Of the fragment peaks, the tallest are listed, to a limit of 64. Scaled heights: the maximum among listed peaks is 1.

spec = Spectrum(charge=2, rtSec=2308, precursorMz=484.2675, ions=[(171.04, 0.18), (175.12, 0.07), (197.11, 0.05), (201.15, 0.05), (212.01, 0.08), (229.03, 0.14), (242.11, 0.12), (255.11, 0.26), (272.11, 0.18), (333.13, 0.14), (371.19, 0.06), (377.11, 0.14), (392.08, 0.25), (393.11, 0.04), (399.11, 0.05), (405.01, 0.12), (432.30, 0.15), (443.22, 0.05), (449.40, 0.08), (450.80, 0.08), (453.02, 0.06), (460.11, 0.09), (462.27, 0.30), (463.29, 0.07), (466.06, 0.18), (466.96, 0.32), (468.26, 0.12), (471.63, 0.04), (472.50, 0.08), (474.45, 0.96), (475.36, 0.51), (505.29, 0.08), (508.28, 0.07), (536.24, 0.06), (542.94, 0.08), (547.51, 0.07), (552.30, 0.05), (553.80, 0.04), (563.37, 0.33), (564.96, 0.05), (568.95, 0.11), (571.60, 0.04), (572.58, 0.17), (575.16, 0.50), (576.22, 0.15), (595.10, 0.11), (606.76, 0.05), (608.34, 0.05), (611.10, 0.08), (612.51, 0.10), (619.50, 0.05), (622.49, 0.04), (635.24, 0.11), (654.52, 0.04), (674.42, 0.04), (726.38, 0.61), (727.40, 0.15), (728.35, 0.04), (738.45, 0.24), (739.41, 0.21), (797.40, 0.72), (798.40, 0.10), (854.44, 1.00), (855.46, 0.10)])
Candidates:
- IGAYMVSVK 99%
PTMs: none; Formula: C44H74N10O12S; Precursor error: -0.4 ppm; Cleavages seen: 6 of 8; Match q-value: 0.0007; From protein: Translation initiation factor IF-2 (infB, A0A1M6CDV7); Position in protein: 549-557; Observed mass: 966.520 Da; Order taken from the database: S7-K9
Ions assigned: 854.44: y8; 797.40: y7; 726.38: y6; 563.37: y5; 171.04: b2; 432.30: y4; 727.40: y6 M+1; 333.13: y3; 242.11: b3; 635.24: b6; 855.46: y8 M+1; 798.40: y7 M+1; 508.28: a5; 536.24: b5

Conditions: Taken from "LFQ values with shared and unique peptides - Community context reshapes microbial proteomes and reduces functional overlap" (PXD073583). The sample: medium: YCFA medium. The proteins had been digested by trypsin. These are CID spectra. Low-resolution MS/MS; allow 0.5 m/z on fragment masses.